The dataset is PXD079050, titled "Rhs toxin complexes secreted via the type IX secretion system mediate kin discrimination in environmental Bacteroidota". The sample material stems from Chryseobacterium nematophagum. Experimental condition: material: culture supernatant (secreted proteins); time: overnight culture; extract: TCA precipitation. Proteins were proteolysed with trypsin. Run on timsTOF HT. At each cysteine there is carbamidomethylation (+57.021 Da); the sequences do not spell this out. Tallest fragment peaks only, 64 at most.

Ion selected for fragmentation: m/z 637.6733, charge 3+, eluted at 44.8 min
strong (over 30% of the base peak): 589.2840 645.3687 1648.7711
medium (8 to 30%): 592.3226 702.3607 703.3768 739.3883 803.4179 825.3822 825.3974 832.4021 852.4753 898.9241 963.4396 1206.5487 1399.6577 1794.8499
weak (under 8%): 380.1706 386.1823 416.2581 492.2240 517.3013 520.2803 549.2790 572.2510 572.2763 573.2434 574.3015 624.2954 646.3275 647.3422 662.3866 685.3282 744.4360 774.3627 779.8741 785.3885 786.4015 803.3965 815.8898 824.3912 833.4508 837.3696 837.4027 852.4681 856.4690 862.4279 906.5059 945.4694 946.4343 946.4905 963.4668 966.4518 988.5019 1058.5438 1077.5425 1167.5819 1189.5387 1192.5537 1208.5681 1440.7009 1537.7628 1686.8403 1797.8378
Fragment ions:
* 416.26 = y(4)
* 517.30 = y(5)
* 645.37 = y(6)
* 744.44 = y(7)
* 988.50 = y(9)
* 380.17 = b(3)
* 592.32 = b(5)
* 739.39 = b(6)
* 852.48 = b(7)
* 1167.58 = b(10)
* 856.47 = y(8)-NH3
* 574.30 = b(5)-H2O
Candidate: QHNVLFIADEVQTGIAR, 0.99
Formula: C84H135N25O26
Monoisotopic mass: 1910.0010 Da
Mass error: -1.5 ppm
Protein: ornithine aminotransferase (rocD, A0A3M7TM28)
Protein's organism: Chryseobacterium nematophagum
Stretches of unproven order: Q1-N3, V4-L5, D9-E10, G14-R17
Further peaks fit a co-eluting peptide: LFTFHADICTLPDTEK (3+), giving y(5) 589.28, y(7) 803.42, b(7) 832.40, y(8) 963.44, y(12) 1399.66